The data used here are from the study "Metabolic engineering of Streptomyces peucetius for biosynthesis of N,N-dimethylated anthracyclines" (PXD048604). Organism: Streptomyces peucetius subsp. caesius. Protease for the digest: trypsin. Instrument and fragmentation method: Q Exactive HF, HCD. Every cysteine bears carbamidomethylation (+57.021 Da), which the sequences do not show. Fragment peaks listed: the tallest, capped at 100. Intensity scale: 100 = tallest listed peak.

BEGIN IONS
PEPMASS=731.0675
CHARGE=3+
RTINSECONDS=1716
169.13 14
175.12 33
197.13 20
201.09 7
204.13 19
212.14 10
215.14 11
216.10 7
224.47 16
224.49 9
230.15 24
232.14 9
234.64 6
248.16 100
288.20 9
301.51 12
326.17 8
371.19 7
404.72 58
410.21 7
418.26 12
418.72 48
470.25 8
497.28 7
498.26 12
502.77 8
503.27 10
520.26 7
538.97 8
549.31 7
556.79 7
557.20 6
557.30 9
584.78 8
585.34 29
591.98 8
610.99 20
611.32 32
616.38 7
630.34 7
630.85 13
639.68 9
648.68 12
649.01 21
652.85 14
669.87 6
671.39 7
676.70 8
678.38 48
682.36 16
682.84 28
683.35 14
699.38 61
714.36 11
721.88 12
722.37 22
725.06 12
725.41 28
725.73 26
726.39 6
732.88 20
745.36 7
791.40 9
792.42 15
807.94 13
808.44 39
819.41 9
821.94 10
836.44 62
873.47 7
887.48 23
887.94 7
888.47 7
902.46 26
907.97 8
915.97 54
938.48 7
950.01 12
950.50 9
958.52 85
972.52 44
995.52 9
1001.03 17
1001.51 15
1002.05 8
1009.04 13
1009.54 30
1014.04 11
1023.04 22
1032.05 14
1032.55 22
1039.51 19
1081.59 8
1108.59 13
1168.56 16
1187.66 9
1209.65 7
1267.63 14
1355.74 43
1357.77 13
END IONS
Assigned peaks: 248.16 [y(2) +TK] | 418.26 [y(4) +GI] | 549.31 [y(5) +M] | 1187.66 [y(11)] | 1355.74 [y(13) +PA] | 678.38 [y(13)++] | 585.34 [b(5)] | 699.38 [b(7) +GG] | 836.44 [b(8) +H] | 418.72 [b(8)++] | 502.77 [b(10)++ +PA] | 652.85 [b(13)++ +SGR] | 821.94 [b(16)++ +PQL] | 915.97 [b(18)++ +MG] | 972.52 [b(19)++ +I] | 1023.04 [b(20)++ +T] | 230.15 [y(2)-H2O] | 669.87 [y(13)-NH3++] | 1009.04 [y(20)-H2O++] | 1009.54 [y(20)-NH3++] | 682.36 [b(7)-NH3] | 819.41 [b(8)-NH3] | 410.21 [b(8)-NH3++] | 1014.04 [b(20)-H2O++] | 671.39 [a(7)] | 808.44 [a(8)] | 725.06 [precursor-H2O+++] | 216.10 [ASG internal] | 503.27 [b(10)++ M+1]
Suggested sequence: RVVTEGGHPASGRPQLMGITK - high
Modifications: none | Molecular formula: C93H159N31O28S | Calculated monoisotopic mass: 2190.1692 Da | Bond coverage: 10 of 20 | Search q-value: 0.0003 | Protein: DNA-directed RNA polymerase subunit beta' (rpoC, A0ABY6I9X6) | Protein's organism: Streptomyces peucetius | Observed mass: 2190.181 Da | Stretches of unproven order: R1-E5, P9-A10, S11-R13, P14-L16